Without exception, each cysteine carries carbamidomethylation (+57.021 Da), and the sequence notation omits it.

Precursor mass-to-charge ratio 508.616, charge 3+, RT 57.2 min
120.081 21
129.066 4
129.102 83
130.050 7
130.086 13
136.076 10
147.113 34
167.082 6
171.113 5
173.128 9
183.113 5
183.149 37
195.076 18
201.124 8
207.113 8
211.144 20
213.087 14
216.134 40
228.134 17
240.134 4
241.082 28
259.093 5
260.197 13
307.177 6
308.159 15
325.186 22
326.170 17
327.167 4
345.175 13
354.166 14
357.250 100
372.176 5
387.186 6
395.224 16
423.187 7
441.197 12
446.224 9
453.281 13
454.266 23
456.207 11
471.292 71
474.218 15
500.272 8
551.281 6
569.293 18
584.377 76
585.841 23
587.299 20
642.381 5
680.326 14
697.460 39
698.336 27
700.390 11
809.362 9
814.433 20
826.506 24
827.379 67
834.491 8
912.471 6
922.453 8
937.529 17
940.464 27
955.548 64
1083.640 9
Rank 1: [Gln->pyro-Glu]-QEISKEELLNPIK (firm, 99%)
Formula: C68H114N16O23
Monoisotopic mass: 1522.8243 Da
Backbone bonds with an ion: 11 of 12
From protein: Inorganic pyrophosphatase (SMACR_00229, A0A8S9A903)
Measured neutral mass: 1522.826 Da
Peak labels: [(129.102, "y1-H2O"), (130.086, "y1-NH3"), (147.113, "y1"), (173.128, "internal IS-CO"), (183.113, "internal IS-H2O"), (183.149, "internal PI-CO"), (201.124, "internal IS"), (211.144, "internal PI"), (213.087, "a2"), (216.134, "internal SK"), (228.134, "internal LN"), (241.082, "b2"), (259.093, "internal EE"), (260.197, "y2"), (325.186, "internal LNP"), (326.170, "a3"), (327.167, "internal SKE-H2O"), (345.175, "internal SKE"), (354.166, "b3"), (357.250, "y3"), (372.176, "internal EEL"), (387.186, "internal KEE"), (423.187, "b4-H2O"), (441.197, "b4"), (453.281, "y4-H2O"), (454.266, "y4-NH3"), (471.292, "y4"), (474.218, "internal SKEE"), (500.272, "internal KEEL"), (551.281, "b5-H2O"), (569.293, "b5"), (584.377, "y5"), (585.841, "y10^2"), (642.381, "y11^2"), (680.326, "b6-H2O"), (697.460, "y6"), (698.336, "b6"), (809.362, "b7-H2O"), (826.506, "y7"), (827.379, "b7"), (912.471, "a8"), (922.453, "b8-H2O"), (937.529, "y8-H2O"), (940.464, "b8"), (955.548, "y8"), (1083.640, "y9")]

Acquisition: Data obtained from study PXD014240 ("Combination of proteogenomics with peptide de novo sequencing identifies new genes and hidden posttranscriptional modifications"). The sample comes from Sordaria macrospora. Experimental condition: strain: R19027 (wild type); genotype: wild type; genome: PRJNA391581; material: mycelium; time: 7 days; medium: BMM liquid medium; method: trypsin digestion, pH 8. The peptides result from digestion with trypsin.